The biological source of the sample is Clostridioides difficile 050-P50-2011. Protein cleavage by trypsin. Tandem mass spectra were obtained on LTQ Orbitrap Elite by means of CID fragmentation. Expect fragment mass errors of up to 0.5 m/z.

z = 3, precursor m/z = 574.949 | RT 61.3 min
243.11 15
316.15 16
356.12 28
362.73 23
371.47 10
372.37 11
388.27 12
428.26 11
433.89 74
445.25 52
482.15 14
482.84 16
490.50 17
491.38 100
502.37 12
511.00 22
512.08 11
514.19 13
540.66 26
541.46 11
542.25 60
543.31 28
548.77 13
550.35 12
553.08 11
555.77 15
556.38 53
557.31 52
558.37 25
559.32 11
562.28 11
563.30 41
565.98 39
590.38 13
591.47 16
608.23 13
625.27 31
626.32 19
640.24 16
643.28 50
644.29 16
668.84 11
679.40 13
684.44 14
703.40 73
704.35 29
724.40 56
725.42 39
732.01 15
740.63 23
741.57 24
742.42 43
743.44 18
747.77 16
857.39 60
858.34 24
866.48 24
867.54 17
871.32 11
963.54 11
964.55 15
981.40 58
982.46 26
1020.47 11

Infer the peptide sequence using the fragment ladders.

From precursor m/z 574.949 and charge 3+, the neutral mass comes to 1721.825 Da.

Here is the y series, read from the C-terminus and starting from water plus a proton (19.018):
y? 388.27: +369.25 = an unassigned stretch
y? 445.25: +56.98 = G
y? 703.40: +258.15 = a mass that would fit E + E
y? 866.48: +163.08 = Y
y? 981.40: +114.92 = D
Taking the last y ion from MH+ leaves 741.43 = an unassigned stretch

Reading from the N-terminal end, the b series starts at a proton (1.007):
b2 243.11: +242.10 = a gap that could be E + L/I, or K/Q + N
b3 356.12: +113.01 = L/I
b4 542.25: +186.13 = W
b5 643.28: +101.03 = T
b6 742.42: +99.14 = V
b7 857.39: +114.97 = D
b8 1020.47: +163.08 = Y

These singly charged ions give only part of the sequence: [242.10 Da]LWTVDY[258.15 Da]G[369.25 Da]. I and L are not distinguished.

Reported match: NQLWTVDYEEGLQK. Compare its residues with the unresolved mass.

NQ weighs 242.102, for the gap of 242.10.
EE weighs 258.085, for the gap of 258.15.
LQK weighs 369.238, for the gap of 369.25.
Calculated mass 1721.826 Da; observed 1721.825 Da.

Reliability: high, 99%
Peak labels: 243.11 -> b2, 356.12 -> b3, 388.27 -> y3, 428.26 -> y4-NH3, 433.89 -> y7++, 445.25 -> y4, 491.38 -> y8++, 511.00 -> b8++, 540.66 -> y9++, 542.25 -> b4, 543.31 -> b4 M+1, 591.47 -> y10++, 625.27 -> b5-H2O, 640.24 -> b10++, 643.28 -> b5, 644.29 -> b5 M+1, 684.44 -> y11++, 703.40 -> y6, 704.35 -> y6 M+1, 724.40 -> b6-H2O, 742.42 -> b6, 743.44 -> b6 M+1, 857.39 -> b7, 858.34 -> b7 M+1, 866.48 -> y7, 867.54 -> y7 M+1, 981.40 -> y8, 982.46 -> y8 M+1, 1020.47 -> b8